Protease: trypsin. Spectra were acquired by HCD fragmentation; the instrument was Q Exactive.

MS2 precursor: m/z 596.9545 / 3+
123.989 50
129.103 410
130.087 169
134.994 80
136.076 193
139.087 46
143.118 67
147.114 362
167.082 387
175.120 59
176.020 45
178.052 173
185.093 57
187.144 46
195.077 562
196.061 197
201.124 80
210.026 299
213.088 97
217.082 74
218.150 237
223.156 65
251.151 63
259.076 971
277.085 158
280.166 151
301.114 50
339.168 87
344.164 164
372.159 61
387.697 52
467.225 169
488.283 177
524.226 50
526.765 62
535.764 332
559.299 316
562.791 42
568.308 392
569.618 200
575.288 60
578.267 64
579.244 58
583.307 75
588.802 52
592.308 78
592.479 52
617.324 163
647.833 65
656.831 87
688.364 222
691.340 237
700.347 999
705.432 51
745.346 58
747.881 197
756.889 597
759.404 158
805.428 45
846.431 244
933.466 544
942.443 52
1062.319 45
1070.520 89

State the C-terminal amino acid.
Lysine, K.

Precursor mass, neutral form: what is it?
(m/z − 1.00728) × 3 = 1787.842 Da.

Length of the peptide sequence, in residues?
A total of 17 residues.

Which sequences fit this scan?
EM(ox)ISELHSSAAEGNVAK - 0.99

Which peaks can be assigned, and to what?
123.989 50 ?
129.103 410 y1-H2O
130.087 169 y1-NH3
134.994 80 ?
136.076 193 ?
139.087 46 ?
143.118 67 ?
147.114 362 y1
167.082 387 ?
175.120 59 ?
176.020 45 ?
178.052 173 ?
185.093 57 ?
187.144 46 ?
195.077 562 ?
196.061 197 ?
201.124 80 y2-NH3
210.026 299 ?
213.088 97 b2-CH4SO
217.082 74 internal SE
218.150 237 y2
223.156 65 internal LH-CO
251.151 63 internal LH
259.076 971 b2-H2O
277.085 158 b2
280.166 151 ?
301.114 50 internal EGN
339.168 87 ?
344.164 164 ?
372.159 61 b3-H2O
387.697 52 ?
467.225 169 internal SELH
488.283 177 y5
524.226 50 ?
526.765 62 y11-H2O 2+
535.764 332 y11 2+
559.299 316 ?
562.791 42 ?
568.308 392 ?
569.618 200 ?
575.288 60 ?
578.267 64 ?
579.244 58 ?
583.307 75 y12-H2O 2+
588.802 52 ?
592.308 78 y12 2+
592.479 52 ?
617.324 163 y6
647.833 65 y13-H2O 2+
656.831 87 y13 2+
688.364 222 y7
691.340 237 y14-H2O 2+
700.347 999 y14 2+
705.432 51 ?
745.346 58 ?
747.881 197 y15-H2O 2+
756.889 597 y15 2+
759.404 158 y8
805.428 45 ?
846.431 244 y9
933.466 544 y10
942.443 52 ?
1062.319 45 ?
1070.520 89 y11

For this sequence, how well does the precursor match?
Compared with the calculated m/z (596.9526), the error amounts to +3.2 ppm.